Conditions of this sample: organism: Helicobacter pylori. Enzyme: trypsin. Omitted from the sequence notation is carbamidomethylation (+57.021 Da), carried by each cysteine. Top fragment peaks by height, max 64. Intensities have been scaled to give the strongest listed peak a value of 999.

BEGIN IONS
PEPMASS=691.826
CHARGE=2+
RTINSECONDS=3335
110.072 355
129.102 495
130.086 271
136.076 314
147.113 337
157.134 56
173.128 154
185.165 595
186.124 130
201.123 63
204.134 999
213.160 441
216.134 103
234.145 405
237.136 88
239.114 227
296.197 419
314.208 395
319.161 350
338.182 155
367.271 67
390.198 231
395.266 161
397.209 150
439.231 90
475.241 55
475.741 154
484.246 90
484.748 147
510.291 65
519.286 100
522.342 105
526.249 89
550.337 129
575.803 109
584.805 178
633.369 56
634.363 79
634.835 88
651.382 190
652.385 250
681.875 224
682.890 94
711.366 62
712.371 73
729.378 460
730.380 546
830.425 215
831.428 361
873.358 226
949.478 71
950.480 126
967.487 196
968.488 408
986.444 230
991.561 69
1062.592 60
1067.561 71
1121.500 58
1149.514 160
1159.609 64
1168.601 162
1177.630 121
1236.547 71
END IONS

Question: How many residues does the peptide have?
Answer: The peptide has 11 residues.

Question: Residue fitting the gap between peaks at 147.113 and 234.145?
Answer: Subtraction gives 87.032, which matches the residue mass of serine (S) (87.032).

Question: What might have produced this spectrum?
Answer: DDDERLEIYSK
Conf.: 0.99
Next best: none close

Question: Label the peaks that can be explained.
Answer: 129.10 -> y(1)-H2O | 130.09 -> y(1)-NH3 | 136.08 -> immonium Y | 147.11 -> y(1) | 216.13 -> y(2)-H2O | 234.15 -> y(2) | 397.21 -> y(3) | 510.29 -> y(4) | 519.29 -> y(8)²⁺ | 873.36 -> b(7) | 986.44 -> b(8) | 1149.51 -> b(9) | 1236.55 -> b(10)